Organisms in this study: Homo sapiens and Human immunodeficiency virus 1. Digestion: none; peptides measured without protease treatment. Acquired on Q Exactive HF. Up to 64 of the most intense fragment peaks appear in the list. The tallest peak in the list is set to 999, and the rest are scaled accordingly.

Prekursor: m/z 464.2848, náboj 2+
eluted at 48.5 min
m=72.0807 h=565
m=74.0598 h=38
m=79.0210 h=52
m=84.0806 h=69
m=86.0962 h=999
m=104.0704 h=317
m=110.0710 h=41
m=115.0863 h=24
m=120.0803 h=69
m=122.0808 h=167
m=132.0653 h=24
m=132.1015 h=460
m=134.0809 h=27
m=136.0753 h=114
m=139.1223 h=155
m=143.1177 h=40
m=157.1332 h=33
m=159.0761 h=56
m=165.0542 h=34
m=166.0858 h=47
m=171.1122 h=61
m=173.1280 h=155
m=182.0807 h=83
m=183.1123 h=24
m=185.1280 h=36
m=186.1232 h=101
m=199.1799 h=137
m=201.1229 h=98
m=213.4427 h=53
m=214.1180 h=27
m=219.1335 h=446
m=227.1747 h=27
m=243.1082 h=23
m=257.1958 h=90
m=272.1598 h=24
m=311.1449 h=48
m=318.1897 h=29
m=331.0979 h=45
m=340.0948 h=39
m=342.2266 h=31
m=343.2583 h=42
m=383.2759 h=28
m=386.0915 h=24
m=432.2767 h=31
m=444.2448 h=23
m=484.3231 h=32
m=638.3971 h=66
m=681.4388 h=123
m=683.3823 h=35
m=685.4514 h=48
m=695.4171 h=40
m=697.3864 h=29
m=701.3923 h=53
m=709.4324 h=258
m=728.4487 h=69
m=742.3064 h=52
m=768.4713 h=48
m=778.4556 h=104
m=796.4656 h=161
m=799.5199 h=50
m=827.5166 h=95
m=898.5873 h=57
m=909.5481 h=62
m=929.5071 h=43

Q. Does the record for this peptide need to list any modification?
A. The answer is no.

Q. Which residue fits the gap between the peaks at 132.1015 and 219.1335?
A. Subtraction gives 87.0320, which matches the residue mass of serine (S) (87.0320).

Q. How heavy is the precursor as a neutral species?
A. Taking the proton mass 1.00728 off the m/z and then multiplying by 2 gives 926.555 Da.

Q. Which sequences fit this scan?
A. LLRTPGASL
P(correct): 99%

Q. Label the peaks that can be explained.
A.
- 132.10: y1 +L
- 219.13: y2 +S
- 444.24: y5 +PGA
- 701.39: y7 +RT
- 227.17: b2 +LL
- 383.28: b3 +R
- 484.32: b4 +T
- 638.40: b6 +PG
- 709.43: b7 +A
- 796.47: b8 +S
- 201.12: y2-H2O
- 272.16: y3-H2O
- 683.38: y7-H2O
- 778.46: b8-H2O
- 199.18: a2
- 681.44: a7
- 768.47: a8
- 159.08: int. AS
- 74.06: immonium T
- 86.10: immonium L/I

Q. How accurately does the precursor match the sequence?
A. theoretical_mz=464.2847; error=+0.1 ppm.